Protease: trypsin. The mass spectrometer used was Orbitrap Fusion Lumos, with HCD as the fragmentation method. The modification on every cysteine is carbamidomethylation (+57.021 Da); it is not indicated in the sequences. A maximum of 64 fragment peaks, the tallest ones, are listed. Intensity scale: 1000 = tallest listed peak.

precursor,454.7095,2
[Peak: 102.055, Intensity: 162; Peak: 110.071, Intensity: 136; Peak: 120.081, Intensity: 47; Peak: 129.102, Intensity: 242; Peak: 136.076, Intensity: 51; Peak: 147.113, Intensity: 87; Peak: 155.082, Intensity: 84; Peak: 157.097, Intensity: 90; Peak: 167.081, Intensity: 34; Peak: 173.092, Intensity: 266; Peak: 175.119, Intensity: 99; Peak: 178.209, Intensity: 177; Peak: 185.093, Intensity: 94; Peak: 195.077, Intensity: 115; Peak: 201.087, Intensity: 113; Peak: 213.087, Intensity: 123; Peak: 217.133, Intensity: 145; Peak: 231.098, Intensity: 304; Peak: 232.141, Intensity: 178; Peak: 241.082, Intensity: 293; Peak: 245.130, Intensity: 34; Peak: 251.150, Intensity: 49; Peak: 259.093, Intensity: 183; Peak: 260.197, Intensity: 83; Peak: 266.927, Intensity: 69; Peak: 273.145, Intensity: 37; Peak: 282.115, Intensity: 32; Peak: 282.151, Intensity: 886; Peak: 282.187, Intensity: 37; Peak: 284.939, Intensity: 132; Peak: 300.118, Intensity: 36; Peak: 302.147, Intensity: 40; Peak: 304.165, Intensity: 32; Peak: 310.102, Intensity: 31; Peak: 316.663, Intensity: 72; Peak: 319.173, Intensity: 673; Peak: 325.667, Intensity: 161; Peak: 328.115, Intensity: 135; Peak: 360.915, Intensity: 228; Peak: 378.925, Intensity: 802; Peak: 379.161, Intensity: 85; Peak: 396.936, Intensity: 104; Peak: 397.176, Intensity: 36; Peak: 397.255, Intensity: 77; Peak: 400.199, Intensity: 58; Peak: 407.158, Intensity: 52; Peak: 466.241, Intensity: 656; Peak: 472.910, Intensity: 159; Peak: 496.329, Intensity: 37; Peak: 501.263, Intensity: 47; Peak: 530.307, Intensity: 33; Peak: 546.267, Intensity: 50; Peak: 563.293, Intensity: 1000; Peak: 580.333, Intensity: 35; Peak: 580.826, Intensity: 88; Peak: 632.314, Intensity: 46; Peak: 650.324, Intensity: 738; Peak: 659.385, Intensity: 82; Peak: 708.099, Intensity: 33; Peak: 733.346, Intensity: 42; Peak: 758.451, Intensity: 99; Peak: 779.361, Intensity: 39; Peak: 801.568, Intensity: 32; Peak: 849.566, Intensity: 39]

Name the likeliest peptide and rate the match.
EESPFSGR
Confidence: near certain
Runners-up: none found

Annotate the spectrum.
y1	175.12
y2	232.14
y3	319.17
y4	466.24
y5	563.29
y5^2+	282.15
y6	650.32
y6^2+	325.67
y7	779.36
b2	259.09
y3-NH3	302.15
y5-NH3	546.27
y5-H2O^2+	273.15
y6-H2O	632.31
y6-H2O^2+	316.66
b2-H2O	241.08
b3-H2O	328.12
a1	102.06
a2	231.10
internal SP-CO	157.10
internal SP-H2O	167.08
internal SP	185.09
internal PF-CO	217.13
internal PF	245.13
Imm-F	120.08

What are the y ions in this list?
y1, y2, y3, y4, y5, y6 and y7.

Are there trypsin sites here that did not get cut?
The peptide contains none.

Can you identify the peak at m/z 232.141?
The peak at m/z 232.141 belongs to y2, i.e. the last 2 residues (GR), charge 1+.

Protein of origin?
Fibrinogen beta chain (FGB, F6UZ87), residues 37 to 44.